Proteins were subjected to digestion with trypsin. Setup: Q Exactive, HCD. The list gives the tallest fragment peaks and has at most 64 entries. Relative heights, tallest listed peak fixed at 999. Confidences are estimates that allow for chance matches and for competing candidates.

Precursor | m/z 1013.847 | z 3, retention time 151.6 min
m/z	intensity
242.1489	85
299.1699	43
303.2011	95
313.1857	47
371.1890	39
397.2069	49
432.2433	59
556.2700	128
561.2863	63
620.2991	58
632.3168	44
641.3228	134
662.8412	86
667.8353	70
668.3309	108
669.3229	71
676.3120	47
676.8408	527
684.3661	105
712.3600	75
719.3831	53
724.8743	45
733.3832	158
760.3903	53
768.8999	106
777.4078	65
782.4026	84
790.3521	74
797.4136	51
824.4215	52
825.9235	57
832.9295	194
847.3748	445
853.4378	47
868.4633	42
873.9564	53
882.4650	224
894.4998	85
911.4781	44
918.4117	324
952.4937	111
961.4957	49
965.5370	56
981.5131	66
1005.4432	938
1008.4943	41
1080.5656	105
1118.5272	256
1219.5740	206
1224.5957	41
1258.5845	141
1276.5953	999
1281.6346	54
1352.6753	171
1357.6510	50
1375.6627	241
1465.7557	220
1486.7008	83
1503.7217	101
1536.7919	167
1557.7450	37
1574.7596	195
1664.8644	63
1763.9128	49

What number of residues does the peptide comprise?
It contains 30 residues.

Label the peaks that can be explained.
y13 1276.5953, y10 1005.4432, b13^2 676.8408, y8 847.3748, y9 918.4117, y11 1118.5272, y14 1375.6627, b17^2 882.4650, b14 1465.7557, y12 1219.5740, y16 1574.7596, b16^2 832.9295, b13 1352.6753, b15 1536.7919, b14^2 733.3832, y13-18 1258.5845, b12^2 641.3228, b5 556.2700, b19-18^2 952.4937, b13-17^2 668.3309, b15^2 768.8999, b6 684.3661, b10 1080.5656, y15 1503.7217, y3 303.2011, b2 242.1489, b8 894.4998, y15-17 1486.7008, y7 790.3521, b13-18^2 667.8353, y5 561.2863, b16 1664.8644, y4 432.2433, b9 965.5370, b12 1281.6346, b15-17^2 760.3903, b17-17^2 873.9564, b16-17^2 824.4215, y14-18 1357.6510, b17 1763.9128, b19^2 961.4957, int(PIAD) 397.2069, int(IAQ) 313.1857, y6 676.3120, b14-17^2 724.8743, b12-18^2 632.3168, int(NAI) 299.1699, b3 371.1890, y16-17 1557.7450

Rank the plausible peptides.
{"IQENAKPIADSNAIAQVGTISAGNDEEVGK": "99%"}

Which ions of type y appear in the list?
y3, y4, y5, y6, y7, y8, y9, y10, y11, y12, y13, y14, y15 and y16.